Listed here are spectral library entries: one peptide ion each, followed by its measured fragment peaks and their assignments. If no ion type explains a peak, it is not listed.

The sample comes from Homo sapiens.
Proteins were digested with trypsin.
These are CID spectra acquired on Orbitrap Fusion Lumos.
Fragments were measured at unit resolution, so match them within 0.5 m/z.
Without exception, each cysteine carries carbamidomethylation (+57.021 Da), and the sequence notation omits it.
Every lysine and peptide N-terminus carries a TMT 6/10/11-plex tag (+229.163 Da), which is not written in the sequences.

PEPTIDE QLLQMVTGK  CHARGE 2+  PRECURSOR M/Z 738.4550
1) peak 330.33 / 20 [a(1)]
2) peak 358.23 / 73 [b(1)]
3) peak 376.38 / 24 [y(1)]
4) peak 433.35 / 59 [y(2)]
5) peak 443.41 / 14 [a(2)]
6) peak 471.41 / 82 [b(2)]
7) peak 534.38 / 100 [y(3)]
8) peak 556.51 / 13 [a(3)]
9) peak 584.50 / 94 [b(3)]
10) peak 633.49 / 71 [y(4)]
11) peak 712.57 / 91 [b(4)]
12) peak 729.91 / 75 [precursor-H2O²⁺]
13) peak 764.55 / 87 [y(5)]
14) peak 843.62 / 80 [b(5)]
15) peak 874.57 / 13 [y(6)-H2O]
16) peak 892.63 / 96 [y(6)]
17) peak 942.67 / 73 [b(6)]
18) peak 1005.70 / 96 [y(7)]
19) peak 1043.69 / 52 [b(7)]
20) peak 1100.70 / 13 [b(8)]
21) peak 1118.80 / 90 [y(8)]
Certainty: confident

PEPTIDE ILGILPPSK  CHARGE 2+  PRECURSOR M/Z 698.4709
1) peak 315.29 / 4 [a(1)]
2) peak 343.32 / 10 [b(1)]
3) peak 376.36 / 8 [y(1)]
4) peak 456.41 / 11 [b(2)]
5) peak 463.39 / 2 [y(2)]
6) peak 513.44 / 13 [b(3)]
7) peak 560.44 / 6 [y(3)]
8) peak 598.56 / 5 [a(4)]
9) peak 626.56 / 36 [b(4)]
10) peak 627.50 / 2 [b(4) isotope]
11) peak 639.44 / 2 [y(4)-H2O]
12) peak 657.53 / 100 [y(4)]
13) peak 689.59 / 7 [precursor-H2O²⁺]
14) peak 711.64 / 2 [a(5)]
15) peak 739.59 / 75 [b(5)]
16) peak 740.56 / 3 [b(5) isotope]
17) peak 770.67 / 25 [y(5)]
18) peak 836.64 / 2 [b(6)]
19) peak 883.72 / 3 [y(6)]
20) peak 940.68 / 16 [y(7)]
21) peak 1053.79 / 15 [y(8)]
Certainty: confident